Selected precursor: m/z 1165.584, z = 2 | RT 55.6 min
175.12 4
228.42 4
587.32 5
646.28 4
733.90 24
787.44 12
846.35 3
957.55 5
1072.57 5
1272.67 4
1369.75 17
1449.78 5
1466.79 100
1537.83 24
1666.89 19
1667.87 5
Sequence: GYDGTGLEAPPSIDAVSLGAGNLR
Certainty: 90%
Chemical formula: C100H160N28O36
Monoisotopic mass: 2329.1550 Da
Bond coverage: 10 of 23
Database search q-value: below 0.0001
Protein match: Beta-lactamase (CCNA_00611, A0A0H3C672)
Organism: Caulobacter vibrioides
Measured neutral mass: 2329.153 Da
Residues whose order the peaks leave open: G1-L7, S12-I13, A15-V16, S17-L18, G19-L23
Assignments:
175.12 → y1
587.32 → y6
646.28 → b7-H2O
733.90 → y15++
787.44 → y8
846.35 → b9-H2O
957.55 → y10
1072.57 → y11
1272.67 → y13
1369.75 → y14
1449.78 → y15-NH3
1466.79 → y15
1537.83 → y16
1666.89 → y17

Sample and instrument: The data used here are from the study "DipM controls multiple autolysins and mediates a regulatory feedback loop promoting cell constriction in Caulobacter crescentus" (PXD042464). Taxon: Caulobacter vibrioides. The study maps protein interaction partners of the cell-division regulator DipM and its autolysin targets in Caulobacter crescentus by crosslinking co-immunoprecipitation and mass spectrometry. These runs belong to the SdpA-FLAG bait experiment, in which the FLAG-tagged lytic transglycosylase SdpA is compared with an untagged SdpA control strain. The sample: strain: NA1000 derivative; material: cells; extract: anti-FLAG co-immunoprecipitation after formaldehyde crosslinking. Digestion was done with trypsin. Recorded with HCD fragmentation (instrument: Q Exactive Plus).